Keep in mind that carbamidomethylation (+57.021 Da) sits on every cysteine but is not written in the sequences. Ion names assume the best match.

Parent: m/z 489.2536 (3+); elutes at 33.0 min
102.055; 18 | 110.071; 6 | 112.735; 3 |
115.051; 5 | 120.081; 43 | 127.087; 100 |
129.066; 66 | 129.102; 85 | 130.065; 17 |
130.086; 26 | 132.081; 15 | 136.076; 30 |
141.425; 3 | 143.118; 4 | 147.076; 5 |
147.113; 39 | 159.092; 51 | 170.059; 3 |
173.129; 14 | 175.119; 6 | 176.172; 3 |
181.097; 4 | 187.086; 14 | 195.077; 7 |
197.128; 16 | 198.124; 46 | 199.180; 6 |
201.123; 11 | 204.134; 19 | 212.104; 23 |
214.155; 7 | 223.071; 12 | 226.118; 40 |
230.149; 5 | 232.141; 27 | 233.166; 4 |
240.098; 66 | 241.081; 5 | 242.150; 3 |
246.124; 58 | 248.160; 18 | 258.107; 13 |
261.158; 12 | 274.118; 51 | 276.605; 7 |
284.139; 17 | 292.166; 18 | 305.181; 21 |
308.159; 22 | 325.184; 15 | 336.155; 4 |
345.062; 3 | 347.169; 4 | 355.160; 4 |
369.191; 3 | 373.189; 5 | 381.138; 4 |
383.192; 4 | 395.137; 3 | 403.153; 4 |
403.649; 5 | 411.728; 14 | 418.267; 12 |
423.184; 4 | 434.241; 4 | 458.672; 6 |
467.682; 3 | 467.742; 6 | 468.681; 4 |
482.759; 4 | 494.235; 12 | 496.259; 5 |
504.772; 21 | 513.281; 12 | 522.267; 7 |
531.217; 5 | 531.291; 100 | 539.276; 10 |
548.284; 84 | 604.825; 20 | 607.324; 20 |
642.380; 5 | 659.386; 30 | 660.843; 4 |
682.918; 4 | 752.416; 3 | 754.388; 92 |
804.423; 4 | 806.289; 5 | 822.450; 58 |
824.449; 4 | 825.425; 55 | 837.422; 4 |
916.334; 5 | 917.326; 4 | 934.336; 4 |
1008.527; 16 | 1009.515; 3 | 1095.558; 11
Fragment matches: {"147.11": "y1 +K", "248.16": "y2 +T", "434.24": "y3 +W", "531.29": "y4 +P", "659.39": "y5 +K", "822.45": "y6 +Y", "411.73": "y6(2+)", "1008.53": "y7 +W", "504.77": "y7(2+)", "1095.56": "y8 +S", "548.28": "y8(2+)", "604.83": "y9(2+) +I", "258.11": "b2 +EQ", "129.10": "y1-H2O", "130.09": "y1-NH3", "230.15": "y2-H2O", "513.28": "y4-H2O", "496.26": "y7-NH3(2+)", "539.28": "y8-H2O(2+)", "240.10": "b2-H2O", "241.08": "b2-NH3", "102.06": "a1", "136.08": "Imm-Y", "159.09": "Imm-W"}
Assignment: EQISWYKPWTK
Confidence: 99%
Modifications: none
Calculated monoisotopic mass: 1464.7402 Da
Cleavages seen: 9 of 10
Source protein: Acyl-CoA synthetase short-chain family member 3, mitochondrial (ACSS3, Q9H6R3)
Protein's organism: Homo sapiens
Order taken from the database: E1-Q2

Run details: Taxon: Homo sapiens. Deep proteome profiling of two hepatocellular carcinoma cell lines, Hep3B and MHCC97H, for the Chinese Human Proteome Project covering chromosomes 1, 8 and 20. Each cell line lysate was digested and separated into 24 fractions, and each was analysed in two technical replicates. Frag. method: HCD.